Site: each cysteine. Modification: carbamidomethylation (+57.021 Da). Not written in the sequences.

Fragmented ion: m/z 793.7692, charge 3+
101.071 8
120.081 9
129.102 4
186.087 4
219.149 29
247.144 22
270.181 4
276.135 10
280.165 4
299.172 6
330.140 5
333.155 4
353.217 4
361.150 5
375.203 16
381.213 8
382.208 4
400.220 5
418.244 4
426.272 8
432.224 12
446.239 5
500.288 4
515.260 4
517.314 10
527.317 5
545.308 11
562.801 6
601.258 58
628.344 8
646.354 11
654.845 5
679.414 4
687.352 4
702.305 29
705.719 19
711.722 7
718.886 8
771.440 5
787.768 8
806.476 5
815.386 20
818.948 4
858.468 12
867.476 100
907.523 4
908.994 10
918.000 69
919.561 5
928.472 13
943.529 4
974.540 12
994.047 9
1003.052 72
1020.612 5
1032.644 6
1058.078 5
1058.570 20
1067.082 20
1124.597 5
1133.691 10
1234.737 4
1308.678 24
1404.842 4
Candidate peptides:
  VFQGLTPTVKPSPVILTPSSHSS: 99%
PTMs: none | Molecular formula: C108H175N27O33 | Neutral mass: 2378.286 Da | Residues the ladder does not order: V1-F2, T8-V9, P11-S12, P13-V14, P18-S20, H21-S23
Annotation: 867.476 [y(17)++], 1003.052 [y(20)++], 918.000 [y(18)++], 601.258 [y(6)+], 219.149 [a(2)+], 702.305 [y(7)+], 1308.678 [y(13)+], 247.144 [b(2)+], 1058.570 [y(21)-NH3++], 815.386 [y(8)+], 1067.082 [y(21)++], 375.203 [b(3)+], 928.472 [y(9)+], 432.224 [b(4)+], 974.540 [y(19)++], 858.468 [y(17)-H2O++], 545.308 [b(5)+], 646.354 [b(6)+], 517.314 [a(5)+], 276.135 [int(FQ)], 908.994 [y(18)-H2O++], 120.081 [imm F], 994.047 [y(20)-H2O++], 787.768 [parent-H2O+++], 381.213 [int(PSPV)], 718.886 [y(14)++], 101.071 [imm Q], 426.272 [int(PTVK)], 711.722 [y(21)+++], 299.172 [int(QGL)], 562.801 [y(11)++], 400.220 [int(QGLT)], 330.140 [y(3)+], 1058.078 [y(21)-H2O++], 446.239 [int(FQGL)], 654.845 [y(13)++], 1124.597 [y(11)+], 943.529 [b(9)+], 333.155 [int(FQG)], 818.948 [y(16)++], 186.087 [int(QG)]

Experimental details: Conditions of this sample: run type: standard. MS/MS fragmentation: HCD. No biological sample was used; the peptides were synthesised.